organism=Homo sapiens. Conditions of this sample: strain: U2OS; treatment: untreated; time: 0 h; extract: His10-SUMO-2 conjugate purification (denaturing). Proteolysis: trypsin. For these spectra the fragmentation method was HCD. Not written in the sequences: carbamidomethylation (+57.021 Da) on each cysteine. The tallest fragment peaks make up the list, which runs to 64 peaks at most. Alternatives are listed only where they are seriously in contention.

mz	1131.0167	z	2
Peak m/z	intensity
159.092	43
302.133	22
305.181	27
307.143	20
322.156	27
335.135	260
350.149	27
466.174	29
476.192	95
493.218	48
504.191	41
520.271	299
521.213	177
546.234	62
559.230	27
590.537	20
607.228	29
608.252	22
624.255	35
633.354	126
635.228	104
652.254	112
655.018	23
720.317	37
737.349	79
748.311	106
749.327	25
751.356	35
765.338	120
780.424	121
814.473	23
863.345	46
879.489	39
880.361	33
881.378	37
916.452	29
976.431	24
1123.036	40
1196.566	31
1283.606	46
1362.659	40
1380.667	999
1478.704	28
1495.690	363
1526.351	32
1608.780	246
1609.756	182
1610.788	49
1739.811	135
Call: GNYWMLDPSSDDVFIGGTTGK at M+1
Confidence: 90%
Modified residues: none
Chemical formula: C100H146N24O34S
Theoretical neutral mass: 2259.0154 Da
Explained intensity: 81%
From protein: Forkhead box protein G1 (FOXG1, P55316)
Location: 252-272
Precursor neutral mass: 2260.019 Da (M+1 peak)
Residues the ladder does not order: G1-Y3, S10-D12, G16-T18, T19-K21
Labelled peaks: W immonium 159.092; y_3 305.181; a_3 307.143; internal YW-CO 322.156; b_3 335.135; internal YW 350.149; a_4 493.218; b_4-NH3 504.191; y_6 520.271; b_4 521.213; internal WMLD 546.234; a_5 624.255; y_7 633.354; b_5-NH3 635.228; b_5 652.254; b_6-NH3 748.311; b_6 765.338; y_8 780.424; b_7-NH3 863.345; y_9 879.489; b_7 880.361; y_12 1196.566; y_13 1283.606; y_14-H2O 1362.659; y_14 1380.667; y_15 1495.690; y_16 1608.780; y_17 1739.811